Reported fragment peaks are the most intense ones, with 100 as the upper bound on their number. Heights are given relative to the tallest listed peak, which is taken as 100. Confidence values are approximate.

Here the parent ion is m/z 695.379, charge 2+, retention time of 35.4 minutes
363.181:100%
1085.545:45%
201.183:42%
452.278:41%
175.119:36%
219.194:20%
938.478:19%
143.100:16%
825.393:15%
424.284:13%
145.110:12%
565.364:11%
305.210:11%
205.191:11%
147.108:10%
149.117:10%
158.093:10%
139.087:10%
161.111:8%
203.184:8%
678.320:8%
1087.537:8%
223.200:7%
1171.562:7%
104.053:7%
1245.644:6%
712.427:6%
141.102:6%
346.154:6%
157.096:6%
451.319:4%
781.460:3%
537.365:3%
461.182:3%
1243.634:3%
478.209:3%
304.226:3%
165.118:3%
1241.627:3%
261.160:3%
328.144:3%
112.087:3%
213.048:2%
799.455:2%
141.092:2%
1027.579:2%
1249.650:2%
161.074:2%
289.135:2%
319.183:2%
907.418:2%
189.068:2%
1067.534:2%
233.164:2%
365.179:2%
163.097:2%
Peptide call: (+304.21)-FIFSIDGMR
Conf.: near certain
Other candidates: -
Modifications: an iTRAQ 8-plex tag on the N-terminus
Monoisotopic mass: 1388.7429 Da
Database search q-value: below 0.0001
Precursor neutral mass: 1388.743 Da
Residues the ladder does not order: G7-M8
Identified fragments: 104.05 is immonium M | 112.09 is immonium R-NH3 | 158.09 is y1-NH3 | 161.07 is internal GM-CO | 175.12 is y1 | 189.07 is internal GM | 233.16 is internal IF-CO | 261.16 is internal IF | 289.14 is y2-NH3 | 305.21 is tag ion | 346.15 is y3-NH3 | 363.18 is y3 | 424.28 is a1 | 452.28 is b1 | 461.18 is y4-NH3 | 478.21 is y4 | 537.37 is a2 | 565.36 is b2 | 678.32 is y6 | 712.43 is b3 | 781.46 is b4-H2O | 799.46 is b4 | 825.39 is y7 | 938.48 is y8 | 1027.58 is b6

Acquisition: The sample is from Acanthochromis polyacanthus. Conditions of this sample: material: whole brain; time: juvenile, 5 weeks old; extract: protein, tryptic peptides, SCX fractionated; mixed channels: control and elevated CO2 (short-term, long-term, inter-generational) for sensitive and tolerant parental phenotypes. enzyme=trypsin. Data acquired on Q Exactive HF.